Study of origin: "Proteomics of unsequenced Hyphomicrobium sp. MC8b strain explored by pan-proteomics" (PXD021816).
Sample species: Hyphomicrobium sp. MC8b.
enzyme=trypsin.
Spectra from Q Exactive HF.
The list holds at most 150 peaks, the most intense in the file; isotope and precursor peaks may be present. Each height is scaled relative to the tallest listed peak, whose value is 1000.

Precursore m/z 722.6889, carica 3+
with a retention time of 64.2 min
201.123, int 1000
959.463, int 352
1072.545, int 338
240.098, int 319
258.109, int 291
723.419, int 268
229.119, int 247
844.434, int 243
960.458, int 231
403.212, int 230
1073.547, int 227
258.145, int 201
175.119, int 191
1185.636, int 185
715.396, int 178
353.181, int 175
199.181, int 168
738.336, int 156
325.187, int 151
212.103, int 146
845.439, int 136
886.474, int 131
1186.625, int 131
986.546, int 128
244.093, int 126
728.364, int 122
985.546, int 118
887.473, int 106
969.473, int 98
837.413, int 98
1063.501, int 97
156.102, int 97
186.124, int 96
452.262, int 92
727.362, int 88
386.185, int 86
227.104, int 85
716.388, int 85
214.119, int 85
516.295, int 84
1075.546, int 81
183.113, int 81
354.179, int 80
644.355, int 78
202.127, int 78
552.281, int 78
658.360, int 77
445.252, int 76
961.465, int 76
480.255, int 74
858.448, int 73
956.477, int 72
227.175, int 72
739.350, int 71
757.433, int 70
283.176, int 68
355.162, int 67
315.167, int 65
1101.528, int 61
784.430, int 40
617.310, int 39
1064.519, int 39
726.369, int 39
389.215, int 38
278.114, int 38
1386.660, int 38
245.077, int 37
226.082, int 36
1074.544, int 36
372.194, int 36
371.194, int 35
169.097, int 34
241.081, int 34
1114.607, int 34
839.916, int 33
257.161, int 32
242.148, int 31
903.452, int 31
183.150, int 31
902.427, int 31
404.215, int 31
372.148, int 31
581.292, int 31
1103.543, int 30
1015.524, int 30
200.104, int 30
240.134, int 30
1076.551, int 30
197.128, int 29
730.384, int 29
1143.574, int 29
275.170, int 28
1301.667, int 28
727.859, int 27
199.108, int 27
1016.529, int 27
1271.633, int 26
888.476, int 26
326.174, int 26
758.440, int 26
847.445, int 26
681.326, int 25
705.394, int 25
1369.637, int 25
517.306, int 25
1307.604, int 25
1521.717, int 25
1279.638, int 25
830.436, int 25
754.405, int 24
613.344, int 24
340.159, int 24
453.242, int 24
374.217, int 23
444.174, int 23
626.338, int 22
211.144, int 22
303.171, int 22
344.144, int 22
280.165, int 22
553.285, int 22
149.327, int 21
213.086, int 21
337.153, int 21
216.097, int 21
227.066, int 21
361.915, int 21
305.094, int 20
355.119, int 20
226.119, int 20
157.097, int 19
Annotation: [(275.170, "y2"), (389.215, "y3"), (552.281, "y4"), (681.326, "y5"), (738.336, "y6"), (837.413, "y7"), (1063.501, "y9"), (727.362, "y12++"), (969.473, "y16++"), (229.119, "b2"), (344.144, "b3"), (956.477, "b8"), (1103.543, "b9"), (257.161, "y2-H2O"), (258.145, "y2-NH3"), (372.194, "y3-NH3"), (903.452, "y15-NH3++"), (201.123, "a2"), (326.174, "internal PEV"), (202.127, "a2 M+1"), (553.285, "y4 M+1"), (727.859, "y12++ M+1")]
Call: DIDQQLSRFPEVGEYNQK
Certainty: secure
Other contenders: none
Formula: C94H144N26O33; Monoisotopic mass: 2165.0389 Da; Explained intensity: 23%; Cleavages seen: 11 of 17; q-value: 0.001; Observed mass: 2165.045 Da
Looks chimeric with: EQIIDEAQLPMR (2+, m/z 721.87): y1 175.119, b2 258.109, b3 371.194, y3 403.212, y4 516.295, y5 644.355, y6 715.396, y7 844.434, y8 959.463, y9 1072.545, y10 1185.636